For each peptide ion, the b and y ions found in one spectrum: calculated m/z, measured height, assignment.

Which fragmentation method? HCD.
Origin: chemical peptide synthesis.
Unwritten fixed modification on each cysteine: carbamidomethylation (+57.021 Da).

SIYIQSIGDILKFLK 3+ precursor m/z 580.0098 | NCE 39
147.1128 42.85 y1
201.1234 100.00 b2
204.1363 5.71 y3++
260.1969 31.42 y2
364.1867 34.28 b3
407.2653 51.42 y3
467.2920 14.28 y8++
523.8340 5.71 y9++
535.3602 57.13 y4
567.3501 5.71 y10++
648.4443 39.99 y5
761.5284 31.42 y6
769.4531 5.71 y13++
876.5553 11.43 y7
933.5768 82.86 y8
1046.6609 22.85 y9
1133.6929 39.99 y10
1261.7515 8.57 y11

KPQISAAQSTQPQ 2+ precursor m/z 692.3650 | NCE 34
147.0764 35.01 y1
226.1550 2.00 b2
244.1292 100.00 y2
412.7349 2.00 b8++
467.2976 3.00 b4
554.3297 1.00 b5
625.3668 5.00 b6
696.4039 7.00 b7
824.4625 6.00 b8
911.4945 4.00 b9
1012.5422 6.00 b10
1140.6007 24.00 b11

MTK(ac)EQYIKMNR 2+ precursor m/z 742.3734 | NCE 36
175.1190 23.00 y1
233.0954 2.00 b2
289.1619 20.00 y2
403.2010 12.00 b3
412.1864 3.00 b6++
420.2024 38.99 y3
532.2436 11.00 b4
541.2766 7.00 y8++
548.2973 71.00 y4
626.3293 20.00 y9++
660.3021 3.00 b5
661.3814 49.00 y5
676.8532 13.00 y10++
824.4447 87.99 y6
952.5033 91.02 y7
1081.5459 100.00 y8
1251.6514 43.99 y9
1352.6991 10.00 y10

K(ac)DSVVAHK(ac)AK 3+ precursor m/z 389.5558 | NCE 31
147.1128 15.00 y1
218.1499 13.00 y2
263.1608 39.99 y4++
286.1397 38.99 b2
298.6794 31.01 y5++
348.2136 32.01 y6++
373.1718 22.00 b3
388.2554 74.02 y3
397.7478 14.00 y7++
441.2638 13.00 y8++
472.2402 11.00 b4
498.7773 13.00 y9++
525.3143 73.00 y4
596.3515 100.00 y5
695.4199 85.01 y6
779.4046 3.00 b7
794.4883 9.00 y7